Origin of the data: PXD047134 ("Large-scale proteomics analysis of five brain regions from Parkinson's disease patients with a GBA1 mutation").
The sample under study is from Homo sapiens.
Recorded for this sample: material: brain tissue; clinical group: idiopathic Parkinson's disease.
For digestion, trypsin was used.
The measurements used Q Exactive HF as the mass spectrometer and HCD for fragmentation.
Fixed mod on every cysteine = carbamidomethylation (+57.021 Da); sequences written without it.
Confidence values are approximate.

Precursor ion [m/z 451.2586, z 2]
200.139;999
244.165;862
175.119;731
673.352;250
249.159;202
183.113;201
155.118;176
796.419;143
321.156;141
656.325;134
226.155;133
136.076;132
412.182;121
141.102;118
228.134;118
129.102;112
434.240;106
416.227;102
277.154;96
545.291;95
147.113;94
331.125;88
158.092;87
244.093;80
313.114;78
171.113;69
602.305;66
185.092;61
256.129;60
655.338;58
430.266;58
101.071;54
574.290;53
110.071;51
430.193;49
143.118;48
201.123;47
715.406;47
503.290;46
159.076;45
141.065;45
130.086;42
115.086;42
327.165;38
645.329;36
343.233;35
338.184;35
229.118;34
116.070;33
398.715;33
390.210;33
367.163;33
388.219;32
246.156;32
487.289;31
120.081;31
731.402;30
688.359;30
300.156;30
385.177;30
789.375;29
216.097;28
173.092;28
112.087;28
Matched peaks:
- imm R-NH3, 112.087
- a(2), 143.118
- y(1)-NH3, 158.092
- b(2), 171.113
- y(1), 175.119
- b(3), 300.156
- y(4), 390.210
- y(5), 503.290
- y(7), 731.402
Sequences that fit:
* VAEVLASGR	0.95
PTMs: none
Error: -0.3 ppm
Matched intensity: 16%
Taxon: Homo sapiens
Neutral mass: 900.503 Da
Residues the ladder does not order: V1-A2, A6-G8
Probably co-isolated: NIQDSVPK (2+, m/z 450.74): y(1) 147.113, b(2) 228.134, y(2) 244.165, y(3) 343.233, y(4) 430.266, y(5) 545.291, y(6) 673.352